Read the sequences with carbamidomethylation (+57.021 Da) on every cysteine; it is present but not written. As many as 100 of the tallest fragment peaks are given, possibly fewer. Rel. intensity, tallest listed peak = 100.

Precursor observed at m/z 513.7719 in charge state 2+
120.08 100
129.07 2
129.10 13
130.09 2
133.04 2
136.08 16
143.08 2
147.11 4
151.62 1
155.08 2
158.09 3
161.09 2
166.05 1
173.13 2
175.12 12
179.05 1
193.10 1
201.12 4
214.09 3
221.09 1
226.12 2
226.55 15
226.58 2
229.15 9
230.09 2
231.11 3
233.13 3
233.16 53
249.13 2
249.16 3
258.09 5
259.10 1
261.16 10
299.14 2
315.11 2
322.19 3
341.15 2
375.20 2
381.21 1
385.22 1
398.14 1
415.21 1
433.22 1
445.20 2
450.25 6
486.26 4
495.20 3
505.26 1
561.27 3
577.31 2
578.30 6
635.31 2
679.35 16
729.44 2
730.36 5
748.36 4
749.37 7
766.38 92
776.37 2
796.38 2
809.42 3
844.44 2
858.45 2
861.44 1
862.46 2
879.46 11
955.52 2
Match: FLSTQQFR 99%
PTMs: none | Molecular formula: C47H71N13O13 | Calculated mass: 1025.5294 Da | Bonds covered: 7 of 7 | Protein match: Amino acid ABC transporter substrate-binding protein (CBS1_01545, A0ABX5QQ94) | Position in protein: 261-268 | Species: Fervidobacterium changbaicum | Precursor neutral mass: 1025.529 Da
Interpreted peaks: 120.08: immonium F, 158.09: y1-NH3, 173.13: internal-LS-CO, 175.12: y1, 201.12: internal-LS, 233.16: a2, 261.16: b2, 322.19: y2, 433.22: y3-NH3, 445.20: internal-STQQ, 450.25: y3, 505.26: precursor-NH3²⁺, 561.27: y4-NH3, 578.30: y4, 679.35: y5, 748.36: y6-H2O, 766.38: y6, 861.44: y7-H2O, 879.46: y7

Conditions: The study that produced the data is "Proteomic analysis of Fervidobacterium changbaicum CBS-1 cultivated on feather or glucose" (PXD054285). organism=Fervidobacterium changbaicum. Recorded for this sample: strain: CBS-1; genome: CP026721. Protein cleavage by trypsin. Spectra were acquired on Orbitrap Exploris 480.